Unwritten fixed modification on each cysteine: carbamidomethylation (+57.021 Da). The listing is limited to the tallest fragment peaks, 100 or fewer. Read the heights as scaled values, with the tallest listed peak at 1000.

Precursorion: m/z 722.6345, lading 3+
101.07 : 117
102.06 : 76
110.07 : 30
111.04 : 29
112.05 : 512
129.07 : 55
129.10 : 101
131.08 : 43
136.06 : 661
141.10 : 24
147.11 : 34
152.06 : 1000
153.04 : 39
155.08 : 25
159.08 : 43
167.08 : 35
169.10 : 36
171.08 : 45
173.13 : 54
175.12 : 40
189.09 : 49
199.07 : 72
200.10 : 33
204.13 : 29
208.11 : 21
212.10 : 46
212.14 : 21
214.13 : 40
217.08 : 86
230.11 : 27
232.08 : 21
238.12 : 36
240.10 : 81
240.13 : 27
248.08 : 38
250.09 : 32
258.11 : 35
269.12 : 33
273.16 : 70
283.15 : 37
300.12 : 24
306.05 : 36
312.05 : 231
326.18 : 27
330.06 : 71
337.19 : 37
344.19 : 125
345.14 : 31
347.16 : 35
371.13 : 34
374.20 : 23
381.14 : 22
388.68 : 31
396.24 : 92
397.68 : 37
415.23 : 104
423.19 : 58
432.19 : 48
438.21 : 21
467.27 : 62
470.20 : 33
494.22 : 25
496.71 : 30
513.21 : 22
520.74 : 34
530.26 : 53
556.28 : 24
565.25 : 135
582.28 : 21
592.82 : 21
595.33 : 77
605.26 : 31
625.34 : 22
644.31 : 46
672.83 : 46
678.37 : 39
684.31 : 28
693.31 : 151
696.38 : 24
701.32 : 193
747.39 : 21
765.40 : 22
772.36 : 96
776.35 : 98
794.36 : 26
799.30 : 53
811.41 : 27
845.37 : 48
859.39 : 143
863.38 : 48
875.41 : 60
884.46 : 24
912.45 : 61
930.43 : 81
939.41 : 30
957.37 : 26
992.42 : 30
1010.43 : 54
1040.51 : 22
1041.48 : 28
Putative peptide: RGS(+79.97)LAQTSEQASAGNDAAS(+79.97)GK (0.99)
Calculated monoisotopic mass: 2164.8787 Da | Matched intensity: 40% | Backbone bonds with an ion: 13 of 20 | Protein match: Uncharacterized protein (NCU04199, Q1K7D5) | Location: 281-301 | Species: Neurospora crassa | Precursor neutral mass: 2164.882 Da | Order not shown by the fragments: R1-G2, S8-E9, Q10-A11, S12-A13, G14-D16
Peaks accounted for:
101.07,Q immonium
102.06,E immonium
129.10,y1-H2O
147.11,y1
204.13,y2
212.10,internal-ASA-H2O
214.13,b2
230.11,internal-ASA
258.11,internal-DAA
273.16,y3-H3PO4
283.15,b3-H3PO4
344.19,y4-H3PO4
345.14,internal-SEQ
347.16,b6++
371.13,y3
381.14,b3
388.68,b7-H2O++
396.24,b4-H3PO4
397.68,b7++
415.23,y5-H3PO4
432.19,b8-H2O++
467.27,b5-H3PO4
494.22,b4
496.71,b9-H2O++
513.21,y5
530.26,y6-H3PO4
556.28,b11-H3PO4++
565.25,b5
595.33,b6-H3PO4
605.26,b11++
644.31,y7-H3PO4
684.31,b13++
693.31,b6
696.38,b7-H3PO4
701.32,y8-H3PO4
772.36,y9-H3PO4
776.35,b7-H2O
794.36,b7
799.30,y8
859.39,y10-H3PO4
863.38,b8-H2O
912.45,b9-H3PO4
930.43,y11-H3PO4
957.37,y10
992.42,b9-H2O
1010.43,b9
1040.51,b10-H3PO4

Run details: Sampled organism(s): Neurospora crassa. Recorded for this sample: strain: FGSC 2489; genotype: wild type; medium: Vogel's salts, pre-grown on 2% sucrose; treatment: D-xylose; dose: 2 mM; time: 2 minute; extract: IMAC phosphopeptide enrichment. Protease used: trypsin. Analysis was carried out on Q Exactive.